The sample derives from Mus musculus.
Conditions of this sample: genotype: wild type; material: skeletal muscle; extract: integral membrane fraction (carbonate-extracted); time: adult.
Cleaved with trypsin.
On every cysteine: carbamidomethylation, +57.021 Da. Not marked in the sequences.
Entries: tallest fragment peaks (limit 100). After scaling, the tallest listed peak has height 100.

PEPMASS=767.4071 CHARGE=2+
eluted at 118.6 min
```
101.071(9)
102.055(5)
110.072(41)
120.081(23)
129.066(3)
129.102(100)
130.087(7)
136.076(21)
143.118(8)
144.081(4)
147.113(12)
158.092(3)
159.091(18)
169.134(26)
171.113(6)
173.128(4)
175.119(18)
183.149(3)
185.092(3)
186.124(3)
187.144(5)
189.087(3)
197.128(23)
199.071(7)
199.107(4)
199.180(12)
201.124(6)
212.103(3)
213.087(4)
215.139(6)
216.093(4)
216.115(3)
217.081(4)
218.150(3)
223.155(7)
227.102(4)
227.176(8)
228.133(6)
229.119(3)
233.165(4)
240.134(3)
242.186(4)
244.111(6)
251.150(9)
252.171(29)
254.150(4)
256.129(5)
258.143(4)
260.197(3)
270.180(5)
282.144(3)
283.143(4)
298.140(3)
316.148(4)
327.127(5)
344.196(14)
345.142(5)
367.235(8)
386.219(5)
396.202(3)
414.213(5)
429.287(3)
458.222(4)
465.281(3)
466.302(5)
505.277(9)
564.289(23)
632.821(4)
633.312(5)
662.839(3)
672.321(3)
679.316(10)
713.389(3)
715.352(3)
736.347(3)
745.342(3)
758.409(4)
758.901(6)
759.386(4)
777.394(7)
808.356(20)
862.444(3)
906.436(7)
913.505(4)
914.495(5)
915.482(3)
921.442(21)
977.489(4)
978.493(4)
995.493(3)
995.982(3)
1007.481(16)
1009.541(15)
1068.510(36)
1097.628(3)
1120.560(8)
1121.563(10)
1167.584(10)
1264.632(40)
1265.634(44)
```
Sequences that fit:
#1 [+27.9949]-IKPVFIEDANFGR (prob. 0.70)
#2 IK[+27.9949]PVFIEDANFGR (prob. 0.15)
#3 other (prob. 0.15)
The fragments leave the site open.
Protein match: Voltage-dependent calcium channel subunit alpha-2/delta-1 (Cacna2d1, O08532)
Residues: 145-157
Observed mass: 1532.800 Da
What each peak is (first sequence): y(1) (175.119), y(5) (564.289), y(6) (679.316), y(7) (808.356), y(8) (921.442), y(9) (1068.510), y(10) (1167.584), y(11) (1264.632), y(11)^2 (632.821), b(2) (270.180), b(3) (367.235), b(4) (466.302), y(1)-NH3 (158.092), b(2)-H2O (252.171), a(2) (242.186), precursor-H2O^2 (758.409), precursor-NH3^2 (758.901), internal PVF (344.196), imm E (102.055), imm F (120.081), y(11) 13C (1265.634)